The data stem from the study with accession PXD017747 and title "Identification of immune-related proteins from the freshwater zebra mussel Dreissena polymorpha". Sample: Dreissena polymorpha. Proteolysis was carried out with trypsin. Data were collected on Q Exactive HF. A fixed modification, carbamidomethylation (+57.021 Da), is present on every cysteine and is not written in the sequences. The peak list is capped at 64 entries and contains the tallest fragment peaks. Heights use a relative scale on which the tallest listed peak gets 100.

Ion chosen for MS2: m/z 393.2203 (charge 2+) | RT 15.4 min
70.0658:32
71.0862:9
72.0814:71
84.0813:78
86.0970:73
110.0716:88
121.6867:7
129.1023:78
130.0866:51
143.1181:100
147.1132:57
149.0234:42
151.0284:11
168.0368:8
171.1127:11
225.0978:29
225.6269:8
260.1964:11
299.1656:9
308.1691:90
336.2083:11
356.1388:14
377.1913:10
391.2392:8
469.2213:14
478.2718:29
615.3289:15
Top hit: AVHSMLK - 99%
Molecular formula: C34H60N10O9S | Calculated monoisotopic mass: 784.4265 Da | Intensity explained: 87% | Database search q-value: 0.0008
Peak identities: 147.1132: y1+, 260.1964: y2+, 391.2392: y3+, 478.2718: y4+, 615.3289: y5+, 171.1127: b2+, 308.1691: b3+, 129.1023: y1-H2O+, 130.0866: y1-NH3+, 299.1656: y5-H2O++, 377.1913: b4-H2O+, 143.1181: a2+, 225.0978: internal HS, 356.1388: internal HSM, 469.2213: internal HSML, 72.0814: V immonium, 84.0813: K-NH3 immonium, 86.0970: L/I immonium, 110.0716: H immonium